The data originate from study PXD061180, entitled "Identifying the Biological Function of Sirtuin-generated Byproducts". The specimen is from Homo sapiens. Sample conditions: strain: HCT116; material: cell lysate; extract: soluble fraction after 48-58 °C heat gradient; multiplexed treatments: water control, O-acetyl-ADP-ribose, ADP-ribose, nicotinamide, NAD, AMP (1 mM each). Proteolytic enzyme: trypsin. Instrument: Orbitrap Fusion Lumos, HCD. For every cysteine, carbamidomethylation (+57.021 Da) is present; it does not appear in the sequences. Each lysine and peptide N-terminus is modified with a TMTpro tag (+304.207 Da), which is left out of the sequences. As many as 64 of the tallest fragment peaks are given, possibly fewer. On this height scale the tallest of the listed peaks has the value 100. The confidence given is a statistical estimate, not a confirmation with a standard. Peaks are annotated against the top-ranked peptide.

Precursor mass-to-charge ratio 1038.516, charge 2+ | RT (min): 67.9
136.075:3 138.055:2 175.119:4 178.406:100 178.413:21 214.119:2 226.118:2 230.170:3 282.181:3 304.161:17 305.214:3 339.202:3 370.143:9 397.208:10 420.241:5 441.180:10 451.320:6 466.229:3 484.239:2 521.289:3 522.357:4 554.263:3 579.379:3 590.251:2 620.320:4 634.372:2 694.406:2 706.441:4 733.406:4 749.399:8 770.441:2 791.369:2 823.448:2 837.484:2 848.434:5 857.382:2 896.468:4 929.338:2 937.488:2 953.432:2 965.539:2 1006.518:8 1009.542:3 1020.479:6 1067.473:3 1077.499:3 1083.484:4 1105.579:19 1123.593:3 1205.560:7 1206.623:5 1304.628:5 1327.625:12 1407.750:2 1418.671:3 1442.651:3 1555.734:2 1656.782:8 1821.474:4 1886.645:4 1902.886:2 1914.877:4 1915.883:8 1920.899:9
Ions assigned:
175.119 → y1
304.161 → y2
590.251 → y5
953.432 → y8
1067.473 → y9
1327.625 → y11
1442.651 → y12
1555.734 → y13
1656.782 → y14
420.241 → b1
521.289 → b2
634.372 → b3
749.399 → b4
896.468 → b5
1009.542 → b6
1123.593 → b7
1105.579 → b7-H2O
136.075 → immonium Y
305.214 → tag ion
Top candidate: DTIDFLNYTVNGDER
How sure: near certain, 99%
Not ruled out: none in contention
PTMs: only the fixed ones; Formula: C84[13C]7H139N21[15N]2O32; Calculated mass: 2075.0132 Da; Intensity explained: 26%; Bond coverage: 10 of 14; Protein match: Epidermal growth factor receptor kinase substrate 8 (EPS8, Q12929); Residues whose order the peaks leave open: Y8-V10, N11-D13